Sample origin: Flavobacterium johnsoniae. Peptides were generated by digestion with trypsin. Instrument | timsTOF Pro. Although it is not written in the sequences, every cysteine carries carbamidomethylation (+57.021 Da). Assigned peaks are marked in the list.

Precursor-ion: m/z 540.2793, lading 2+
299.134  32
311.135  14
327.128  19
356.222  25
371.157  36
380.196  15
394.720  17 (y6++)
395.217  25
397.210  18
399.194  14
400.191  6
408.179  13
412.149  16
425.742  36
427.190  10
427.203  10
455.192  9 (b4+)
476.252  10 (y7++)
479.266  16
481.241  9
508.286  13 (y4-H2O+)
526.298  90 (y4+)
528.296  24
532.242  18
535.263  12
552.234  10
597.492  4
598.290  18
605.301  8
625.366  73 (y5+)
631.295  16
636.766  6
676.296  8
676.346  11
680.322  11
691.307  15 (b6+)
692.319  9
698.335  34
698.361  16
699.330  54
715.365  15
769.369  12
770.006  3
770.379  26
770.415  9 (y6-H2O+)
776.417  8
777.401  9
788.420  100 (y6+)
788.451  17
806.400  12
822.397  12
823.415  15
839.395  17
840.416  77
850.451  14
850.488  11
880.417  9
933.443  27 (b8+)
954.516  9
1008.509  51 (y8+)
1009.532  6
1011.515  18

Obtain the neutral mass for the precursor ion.
Take the m/z, subtract 1.00728, multiply what remains by 2, and you get 1078.544 Da.

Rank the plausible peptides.
AGYYVHIEK
Assignment confidence: firm
Competing matches: none in contention

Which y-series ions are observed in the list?
y4, y5, y6, y7 and y8.

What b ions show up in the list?
b4, b6 and b8.

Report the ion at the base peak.
m/z: 788.420 | Ion: y6+ | Description: the last 6 residues (YVHIEK), charge 1+